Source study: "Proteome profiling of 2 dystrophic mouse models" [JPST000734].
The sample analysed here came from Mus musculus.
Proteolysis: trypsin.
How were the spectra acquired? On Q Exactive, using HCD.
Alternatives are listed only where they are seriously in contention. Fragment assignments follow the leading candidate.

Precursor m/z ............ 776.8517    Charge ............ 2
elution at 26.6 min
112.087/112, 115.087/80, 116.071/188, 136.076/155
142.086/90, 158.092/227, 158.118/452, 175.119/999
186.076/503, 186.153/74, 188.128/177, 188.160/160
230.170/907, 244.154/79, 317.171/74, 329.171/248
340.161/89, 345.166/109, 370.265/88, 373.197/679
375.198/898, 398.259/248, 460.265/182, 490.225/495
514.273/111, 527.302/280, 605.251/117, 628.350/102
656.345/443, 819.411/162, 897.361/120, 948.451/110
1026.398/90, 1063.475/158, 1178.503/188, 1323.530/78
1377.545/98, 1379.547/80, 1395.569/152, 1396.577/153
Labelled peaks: 112.087 is R-NH3 immonium | 136.076 is Y immonium | 158.092 is y1-NH3 | 175.119 is y1 | 230.170 is whole tag | 370.265 is a2 | 375.198 is y3 | 398.259 is b2 | 490.225 is y4 | 527.302 is b3 | 605.251 is y5 | 628.350 is a4 | 656.345 is b4 | 819.411 is b5 | 897.361 is y7 | 948.451 is b6 | 1026.398 is y8 | 1063.475 is b7 | 1178.503 is b8
Call: [+229.1629]-PAEEYEDDAER (almost certain)
Modifications: a TMT 6/10/11-plex tag on the N-terminus; Formula: C62[13C]4H98N15[15N]O27; Theoretical neutral mass: 1551.6892 Da; Error: -0.2 ppm; Intensity explained: 60%; Protein match: Titin (Ttn, A2ASS6); Neutral mass: 1551.689 Da; Order not shown by the fragments: P1-A2, A9-E10